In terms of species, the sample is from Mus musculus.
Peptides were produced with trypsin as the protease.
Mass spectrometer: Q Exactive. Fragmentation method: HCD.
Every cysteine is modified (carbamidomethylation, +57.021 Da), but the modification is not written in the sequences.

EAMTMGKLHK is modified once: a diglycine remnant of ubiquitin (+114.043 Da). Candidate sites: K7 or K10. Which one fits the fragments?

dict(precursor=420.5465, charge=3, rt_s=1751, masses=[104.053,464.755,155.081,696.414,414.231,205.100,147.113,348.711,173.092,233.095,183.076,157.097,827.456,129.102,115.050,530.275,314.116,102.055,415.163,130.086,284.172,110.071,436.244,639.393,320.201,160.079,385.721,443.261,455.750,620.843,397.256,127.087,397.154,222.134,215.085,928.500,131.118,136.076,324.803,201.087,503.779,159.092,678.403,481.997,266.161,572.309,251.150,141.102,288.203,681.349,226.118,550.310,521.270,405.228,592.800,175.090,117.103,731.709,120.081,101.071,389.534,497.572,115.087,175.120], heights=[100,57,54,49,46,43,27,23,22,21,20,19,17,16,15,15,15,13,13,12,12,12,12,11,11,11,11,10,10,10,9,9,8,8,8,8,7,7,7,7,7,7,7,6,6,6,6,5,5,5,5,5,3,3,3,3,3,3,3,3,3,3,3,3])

A modification at K7 accounts for y1 at 147.113, y2 at 284.172 and y3 at 397.256, whereas one at K10 does not. Modification site K7, peptide EAMTMGK(+114.04)LHK.

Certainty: almost certain
What each peak is: a1 (102.06), immonium M (104.05), immonium H (110.07), y1-18 (129.10), y1-17 (130.09), y1 (147.11), a2 (173.09), b2-18 (183.08), b2 (201.09), internal MT-28 (205.10), internal MT-18 (215.09), internal MT (233.10), internal LH (251.15), y2-18 (266.16), y2 (284.17), b3-18 (314.12), y4^2+ (320.20), y5^2+ (348.71), y3 (397.26), y6^2+ (414.23), b4-18 (415.16), y7-18^2+ (455.75), y7^2+ (464.76), y8-18^2+ (521.27), y8^2+ (530.28), internal GK(+114.04)LH (550.31), y4 (639.39), y5 (696.41), y6 (827.46), y7 (928.50)